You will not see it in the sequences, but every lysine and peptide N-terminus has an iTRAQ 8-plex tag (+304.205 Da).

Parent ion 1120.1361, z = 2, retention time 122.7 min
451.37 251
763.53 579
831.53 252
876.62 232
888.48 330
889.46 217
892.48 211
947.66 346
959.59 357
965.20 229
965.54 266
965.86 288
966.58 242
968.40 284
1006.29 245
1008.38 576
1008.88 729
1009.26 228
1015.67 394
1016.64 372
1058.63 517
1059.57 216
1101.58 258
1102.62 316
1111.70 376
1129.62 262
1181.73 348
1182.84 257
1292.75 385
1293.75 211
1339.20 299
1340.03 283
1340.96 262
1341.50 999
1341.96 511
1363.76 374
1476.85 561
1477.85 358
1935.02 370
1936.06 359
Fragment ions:
451.37,y1
763.53,y5
831.53,b5
876.62,y6
947.66,y7
959.59,b6
1058.63,b7
1059.57,b7+i
1101.58,a8
1129.62,b8
1181.73,y9
1182.84,y9+i
1292.75,b9
1293.75,b9+i
1363.76,b10
1476.85,b11
1477.85,b11+i
First choice: GQNVQQVAYAIGALAK (secure, 99%)
PTMs: only the fixed ones
Formula: C86[13C]14H167N27[15N]2O28
Precursor mass error: -16.5 ppm
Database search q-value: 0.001
Measured neutral mass: 2238.258 Da

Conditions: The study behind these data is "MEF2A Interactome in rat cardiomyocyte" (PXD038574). Origin (species): Rattus norvegicus. Recorded for this sample: strain: Sprague Dawley; material: primary neonatal cardiomyocytes; treatment: anti-Flag immunoprecipitation; medium: DMEM/F12 with 10% fetal bovine serum; mixed conditions: 3 Flag-MEF2A transfected and 3 non-transfected control IPs. The proteins underwent trypsin digestion. Acquisition: CID on Orbitrap Fusion. Fragments were measured at unit resolution, so match them within 0.5 m/z.